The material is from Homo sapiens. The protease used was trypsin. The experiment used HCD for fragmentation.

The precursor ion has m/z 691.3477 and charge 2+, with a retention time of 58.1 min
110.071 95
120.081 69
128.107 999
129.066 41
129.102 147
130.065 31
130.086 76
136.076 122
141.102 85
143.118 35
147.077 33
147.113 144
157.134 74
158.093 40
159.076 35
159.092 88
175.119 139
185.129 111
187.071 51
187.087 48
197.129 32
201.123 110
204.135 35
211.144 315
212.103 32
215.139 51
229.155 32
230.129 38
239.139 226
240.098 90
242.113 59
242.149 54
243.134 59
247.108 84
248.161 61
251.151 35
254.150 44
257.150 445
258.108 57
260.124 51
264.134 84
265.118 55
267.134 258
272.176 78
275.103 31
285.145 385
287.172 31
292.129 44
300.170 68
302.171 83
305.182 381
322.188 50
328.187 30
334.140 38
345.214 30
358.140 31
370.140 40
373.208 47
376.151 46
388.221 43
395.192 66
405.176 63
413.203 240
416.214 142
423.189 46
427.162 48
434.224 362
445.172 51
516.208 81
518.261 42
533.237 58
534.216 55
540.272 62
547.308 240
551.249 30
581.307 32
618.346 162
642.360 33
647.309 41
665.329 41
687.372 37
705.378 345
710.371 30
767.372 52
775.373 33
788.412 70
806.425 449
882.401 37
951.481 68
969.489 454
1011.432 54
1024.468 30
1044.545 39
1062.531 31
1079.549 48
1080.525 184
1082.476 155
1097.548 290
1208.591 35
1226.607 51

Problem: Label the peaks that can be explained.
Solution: y1 147.113, y2 248.161, y3 305.182, y4 434.224, y5 547.308, y6 618.346, y7 705.378, y8 806.425, y9 969.489, y10 1097.548, b2 285.145, b3 413.203, y1-H2O 129.102, y1-NH3 130.086, y3-H2O 287.172, y4-H2O 416.214, y7-H2O 687.372, y8-H2O 788.412, y9-H2O 951.481, y10-NH3 1080.525, y10-H2O(2+) 540.272, b2-H2O 267.134, b3-H2O 395.192, a1 128.107, a2 257.150, int. AI-CO 157.134, int. SA 159.076, int. AI 185.129, int. EG 187.071, int. IE-CO 215.139, int. EQ-H2O 240.098, int. TSA-H2O 242.113, int. IE 243.134, int. YT-H2O 247.108, int. EQ 258.108, int. TSA 260.124, int. QY-CO 264.134, int. YT 265.118, int. QY 292.129, int. TSAI 373.208, int. YTSA 423.189, immonium Y 136.076

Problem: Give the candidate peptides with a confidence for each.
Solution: {"(+42.01)-LEQYTSAIEGTK": "99%"}

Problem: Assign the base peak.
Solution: Ion a1 is the peak at m/z 128.107: the first residue (L), charge 1+, minus CO.

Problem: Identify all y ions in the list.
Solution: y1, y2, y3, y4, y5, y6, y7, y8, y9 and y10.

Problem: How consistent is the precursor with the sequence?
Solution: Taking 691.3459 as the calculated m/z, the error equals +2.6 ppm.